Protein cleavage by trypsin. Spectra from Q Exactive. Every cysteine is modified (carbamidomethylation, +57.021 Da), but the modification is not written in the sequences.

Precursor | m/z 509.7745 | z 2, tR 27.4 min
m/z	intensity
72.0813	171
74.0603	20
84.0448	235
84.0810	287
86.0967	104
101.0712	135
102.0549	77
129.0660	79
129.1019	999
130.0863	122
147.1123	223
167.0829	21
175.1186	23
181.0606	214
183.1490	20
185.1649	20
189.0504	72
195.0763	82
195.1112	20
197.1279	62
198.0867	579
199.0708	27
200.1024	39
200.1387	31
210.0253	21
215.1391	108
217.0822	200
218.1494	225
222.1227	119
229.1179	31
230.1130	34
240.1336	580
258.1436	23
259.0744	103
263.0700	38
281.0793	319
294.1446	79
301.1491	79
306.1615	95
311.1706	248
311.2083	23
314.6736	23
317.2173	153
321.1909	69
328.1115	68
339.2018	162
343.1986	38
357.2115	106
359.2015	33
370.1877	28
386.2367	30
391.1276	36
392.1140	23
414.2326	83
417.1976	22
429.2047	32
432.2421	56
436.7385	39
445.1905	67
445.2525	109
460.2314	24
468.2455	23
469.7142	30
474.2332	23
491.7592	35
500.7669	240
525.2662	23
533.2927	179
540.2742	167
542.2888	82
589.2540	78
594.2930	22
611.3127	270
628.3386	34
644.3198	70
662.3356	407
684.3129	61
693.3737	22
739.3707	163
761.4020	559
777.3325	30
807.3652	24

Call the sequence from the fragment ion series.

Since the precursor at m/z 509.7745 has charge 2+, its neutral mass is 1017.534 Da.

Starting from water plus a proton (19.018), the y series reads from the C-terminus:
y1 147.1123: +128.0945 = K
y2 218.1494: +71.0371 = A
y3 317.2173: +99.0679 = V
y4 432.2421: +115.0248 = D
y5 533.2927: +101.0506 = T
y6 662.3356: +129.0429 = E
y7 761.4020: +99.0664 = V
How far from the last y ion to MH+? 257.14 = maybe E + K, or R + T; order not shown

Starting from a proton (1.007), the b series reads from the N-terminus:
b2 258.1436: +257.1363 = maybe A + W, or E + K, or R + T; order not shown
b3 357.2115: +99.0679 = V

Together the steps give [257.1363 Da]VETDVAK, with each open stretch written as its mass.

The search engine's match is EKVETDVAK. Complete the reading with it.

257.1363 Da is EK, whose residues add up to 257.138.
Calculated mass 1017.534 Da; observed 1017.534 Da.

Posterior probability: 99%
Labelled peaks: 147.1123 [y1 +K] | 218.1494 [y2 +A] | 317.2173 [y3 +V] | 432.2421 [y4 +D] | 533.2927 [y5 +T] | 662.3356 [y6 +E] | 761.4020 [y7 +V] | 445.2525 [y8++ +K] | 258.1436 [b2 +EK] | 357.2115 [b3 +V] | 129.1019 [y1-H2O] | 130.0863 [y1-NH3] | 200.1387 [y2-H2O] | 414.2326 [y4-H2O] | 644.3198 [y6-H2O] | 436.7385 [y8-NH3++] | 240.1336 [b2-H2O] | 339.2018 [b3-H2O] | 468.2455 [b4-H2O] | 684.3129 [b6-H2O] | 102.0549 [a1] | 500.7669 [p-H2O++] | 445.1905 [internal VETD] | 72.0813 [immonium V] | 74.0603 [immonium T] | 84.0448 [immonium E-H2O] | 84.0810 [immonium K-NH3]